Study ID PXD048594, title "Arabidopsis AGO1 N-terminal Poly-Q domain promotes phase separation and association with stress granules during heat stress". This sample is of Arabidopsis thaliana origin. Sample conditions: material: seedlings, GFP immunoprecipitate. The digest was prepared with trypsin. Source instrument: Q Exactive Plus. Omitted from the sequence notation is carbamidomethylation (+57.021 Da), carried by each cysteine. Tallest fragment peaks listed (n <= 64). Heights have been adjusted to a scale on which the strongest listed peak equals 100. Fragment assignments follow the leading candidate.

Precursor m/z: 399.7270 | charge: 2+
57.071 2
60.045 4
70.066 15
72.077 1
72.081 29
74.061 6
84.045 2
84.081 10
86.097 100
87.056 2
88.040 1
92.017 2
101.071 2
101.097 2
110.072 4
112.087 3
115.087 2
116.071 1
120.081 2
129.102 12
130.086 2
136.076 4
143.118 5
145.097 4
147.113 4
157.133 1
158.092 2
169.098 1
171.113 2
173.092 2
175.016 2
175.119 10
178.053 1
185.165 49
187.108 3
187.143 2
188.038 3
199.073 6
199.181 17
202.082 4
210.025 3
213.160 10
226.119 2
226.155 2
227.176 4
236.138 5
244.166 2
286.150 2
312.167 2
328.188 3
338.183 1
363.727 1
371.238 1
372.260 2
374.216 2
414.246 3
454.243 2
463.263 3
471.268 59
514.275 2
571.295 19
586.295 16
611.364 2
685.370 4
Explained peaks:
175.119,y1 +R
374.216,y3 +AQ
471.268,y4 +P
236.138,y4^2+
586.295,y5 +D
685.370,y6 +V
213.160,b2 +LV
328.188,b3 +D
158.092,y1-17
286.150,y2-17
454.243,y4-17
185.165,a2
169.098,internal PA
70.066,immonium P
72.081,immonium V
84.045,immonium Q-17
86.097,immonium L/I
88.040,immonium D
101.071,immonium Q
112.087,immonium R-17
Top candidate: LVDPAQR, confident, 99%
Modifications: none; Elemental formula: C34H59N11O11; Monoisotopic mass: 797.4396 Da; Mass error: -0.1 ppm; Share of listed intensity explained: 66%; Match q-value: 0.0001; Order not shown by the fragments: A5-Q6